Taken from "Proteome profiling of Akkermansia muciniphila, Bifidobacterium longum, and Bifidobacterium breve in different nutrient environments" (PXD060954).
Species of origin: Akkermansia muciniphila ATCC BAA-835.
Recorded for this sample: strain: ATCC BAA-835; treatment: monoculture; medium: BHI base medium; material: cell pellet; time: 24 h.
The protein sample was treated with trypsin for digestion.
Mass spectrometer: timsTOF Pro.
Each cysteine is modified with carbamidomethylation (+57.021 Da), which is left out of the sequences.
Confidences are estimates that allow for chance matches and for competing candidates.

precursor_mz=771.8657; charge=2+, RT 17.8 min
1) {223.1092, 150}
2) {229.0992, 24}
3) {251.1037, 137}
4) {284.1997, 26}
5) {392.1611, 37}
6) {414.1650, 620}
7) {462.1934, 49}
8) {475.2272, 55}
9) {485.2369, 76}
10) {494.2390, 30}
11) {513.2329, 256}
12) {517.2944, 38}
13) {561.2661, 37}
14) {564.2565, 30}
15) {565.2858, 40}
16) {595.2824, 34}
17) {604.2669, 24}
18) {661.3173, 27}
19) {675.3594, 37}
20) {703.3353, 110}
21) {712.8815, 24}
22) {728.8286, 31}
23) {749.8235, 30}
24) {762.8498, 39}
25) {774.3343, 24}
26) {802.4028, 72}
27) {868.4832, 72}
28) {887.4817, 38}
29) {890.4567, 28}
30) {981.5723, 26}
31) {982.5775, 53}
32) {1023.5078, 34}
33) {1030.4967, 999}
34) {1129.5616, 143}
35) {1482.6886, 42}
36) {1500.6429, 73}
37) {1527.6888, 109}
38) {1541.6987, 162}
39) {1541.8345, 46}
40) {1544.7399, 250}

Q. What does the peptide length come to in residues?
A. A total of 13 residues.

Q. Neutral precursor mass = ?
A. 1541.717 Da, where the mass equals 2 times (m/z − 1.00728).

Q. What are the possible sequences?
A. SYYVPMVVEQDGR (0.99)

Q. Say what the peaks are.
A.
1030.4967,y9
414.1650,b3
513.2329,b4
223.1092,a2
1129.5616,y10
251.1037,b2
703.3353,y6
485.2369,a4
802.4028,y7
475.2272,y4
565.2858,y10²⁺
229.0992,internal PM
604.2669,y5

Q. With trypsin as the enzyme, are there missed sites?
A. None were missed.

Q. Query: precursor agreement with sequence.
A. The mass error is -1.0 ppm, as the calculated m/z is 771.8665.

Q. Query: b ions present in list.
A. b2, b3 and b4.

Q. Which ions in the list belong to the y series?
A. y4, y5, y6, y7, y9 and y10.